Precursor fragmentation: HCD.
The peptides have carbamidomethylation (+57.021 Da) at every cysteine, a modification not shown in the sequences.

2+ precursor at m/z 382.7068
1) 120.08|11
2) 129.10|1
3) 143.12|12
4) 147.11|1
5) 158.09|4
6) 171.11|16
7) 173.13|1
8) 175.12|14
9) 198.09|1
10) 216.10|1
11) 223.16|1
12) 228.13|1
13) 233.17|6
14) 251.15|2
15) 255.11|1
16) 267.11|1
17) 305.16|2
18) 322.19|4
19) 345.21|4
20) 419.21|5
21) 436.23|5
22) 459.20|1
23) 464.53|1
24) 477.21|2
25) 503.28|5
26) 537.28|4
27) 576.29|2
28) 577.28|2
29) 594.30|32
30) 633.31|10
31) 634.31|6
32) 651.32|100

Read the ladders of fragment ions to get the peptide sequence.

The 2+ precursor at m/z 382.7068 corresponds to a neutral mass of 763.399 Da.

Reading the y ions from the C-terminus, with water plus a proton (19.018) as the start:
y1 175.12: +156.10 = R
y2 322.19: +147.07 = F
y3 436.23: +114.04 = N
y4 537.28: +101.05 = T
y5 594.30: +57.02 = G
y6 651.32: +57.02 = G
Spacing between the final y ion and MH+: 113.09 = L/I

Starting from a proton (1.007), the b series reads from the N-terminus:
b2 171.11: +170.10 = a gap that may be A + V, or G + L/I (this step gives no order)
b3 228.13: +57.02 = G

Match = LGGTNFR, mass (calc.) = 763.398 Da. The masses do not tell L from I, so that choice is not read from the ladders.

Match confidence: near certain, 99%
Explained peaks: 120.08 immonium F, 143.12 a2, 158.09 y1-NH3, 171.11 b2, 175.12 y1, 198.09 int TN-H2O, 216.10 int TN, 228.13 b3, 305.16 y2-NH3, 322.19 y2, 419.21 y3-NH3, 436.23 y3, 537.28 y4, 576.29 y5-H2O, 594.30 y5, 633.31 y6-H2O, 651.32 y6